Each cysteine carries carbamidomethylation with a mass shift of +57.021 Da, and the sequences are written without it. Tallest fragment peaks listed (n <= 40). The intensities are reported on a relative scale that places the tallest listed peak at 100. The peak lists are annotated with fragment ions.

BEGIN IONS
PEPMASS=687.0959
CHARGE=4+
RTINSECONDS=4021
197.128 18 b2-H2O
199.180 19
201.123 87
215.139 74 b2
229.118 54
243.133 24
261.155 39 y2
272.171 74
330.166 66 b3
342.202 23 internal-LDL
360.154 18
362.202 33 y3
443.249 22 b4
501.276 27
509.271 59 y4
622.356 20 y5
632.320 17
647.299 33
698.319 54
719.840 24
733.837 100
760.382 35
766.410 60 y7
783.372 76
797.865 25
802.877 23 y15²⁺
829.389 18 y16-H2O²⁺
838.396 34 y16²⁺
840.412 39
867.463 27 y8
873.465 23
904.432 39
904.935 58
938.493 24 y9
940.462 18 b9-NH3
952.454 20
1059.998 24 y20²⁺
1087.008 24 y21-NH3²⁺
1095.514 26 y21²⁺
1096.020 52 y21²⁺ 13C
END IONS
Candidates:
1. TLDLIASENLASEAVLEATGSIFTNK with a potassium ion in place of a proton (+37.956 Da) (unlocalised)	probable
Protein match: Serine hydroxymethyltransferase (glyA, B5Y8G6) | Position in protein: 27-52

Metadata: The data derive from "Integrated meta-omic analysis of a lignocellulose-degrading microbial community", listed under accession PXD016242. Experimental condition: organism: SEM1b microbial consortium (Ruminiclostridium thermocellum, Coprothermobacter proteolyticus, Methanothermobacter thermautotrophicus and others); material: cells from culture; medium: spruce cellulose medium; time: 18 h. The proteins underwent trypsin digestion. Fragment spectra were generated by HCD and measured on Q Exactive.